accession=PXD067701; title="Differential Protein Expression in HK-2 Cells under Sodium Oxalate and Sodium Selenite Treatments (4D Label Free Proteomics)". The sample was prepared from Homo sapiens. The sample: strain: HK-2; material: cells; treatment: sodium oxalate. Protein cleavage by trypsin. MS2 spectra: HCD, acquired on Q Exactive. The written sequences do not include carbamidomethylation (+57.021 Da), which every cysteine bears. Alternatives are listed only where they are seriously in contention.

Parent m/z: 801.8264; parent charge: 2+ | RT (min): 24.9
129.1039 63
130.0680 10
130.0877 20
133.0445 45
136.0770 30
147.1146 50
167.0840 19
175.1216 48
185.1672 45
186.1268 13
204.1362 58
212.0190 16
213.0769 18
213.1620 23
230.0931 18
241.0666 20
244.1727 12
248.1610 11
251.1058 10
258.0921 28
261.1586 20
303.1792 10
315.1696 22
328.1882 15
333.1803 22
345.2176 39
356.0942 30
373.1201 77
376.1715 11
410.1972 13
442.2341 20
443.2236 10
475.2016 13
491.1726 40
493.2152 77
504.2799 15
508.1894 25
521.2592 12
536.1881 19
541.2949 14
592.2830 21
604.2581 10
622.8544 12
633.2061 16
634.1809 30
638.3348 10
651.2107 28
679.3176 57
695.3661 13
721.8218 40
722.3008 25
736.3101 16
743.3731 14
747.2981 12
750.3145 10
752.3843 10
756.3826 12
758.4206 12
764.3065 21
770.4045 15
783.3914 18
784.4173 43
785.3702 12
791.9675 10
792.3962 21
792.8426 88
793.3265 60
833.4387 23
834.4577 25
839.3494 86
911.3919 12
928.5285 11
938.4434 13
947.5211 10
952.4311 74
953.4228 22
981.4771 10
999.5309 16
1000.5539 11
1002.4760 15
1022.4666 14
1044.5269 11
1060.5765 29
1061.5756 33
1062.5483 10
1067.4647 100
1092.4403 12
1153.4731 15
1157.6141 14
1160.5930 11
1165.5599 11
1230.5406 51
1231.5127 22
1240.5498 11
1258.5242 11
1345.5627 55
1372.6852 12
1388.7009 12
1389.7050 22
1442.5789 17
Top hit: CPDYDLCSVCEGK [almost certain]
Monoisotopic mass: 1601.6160 Da
Source protein: Sequestosome-1 (SQSTM1, Q13501)
Position in protein: 145-157
Organism: Homo sapiens
Residues whose order the peaks leave open: none
Explained peaks: 1067.46 = y9, 839.35 = y7, 373.12 = b3, 493.22 = y4, 952.43 = y8, 129.10 = y1-H2O, 204.14 = y2, 679.32 = y6, 1345.56 = y11, 1230.54 = y10, 147.11 = y1, 133.04 = a1, 721.82 = y12++, 136.08 = immonium Y, 651.21 = b5, 258.09 = b2, 508.19 = a4, 315.17 = y3-H2O, 333.18 = y3, 592.28 = y5, 764.31 = b6, 130.09 = y1-NH3, 536.19 = b4, 633.21 = b5-H2O, 736.31 = a6, 186.13 = y2-H2O, 475.20 = y4-H2O, 1092.44 = b9-H2O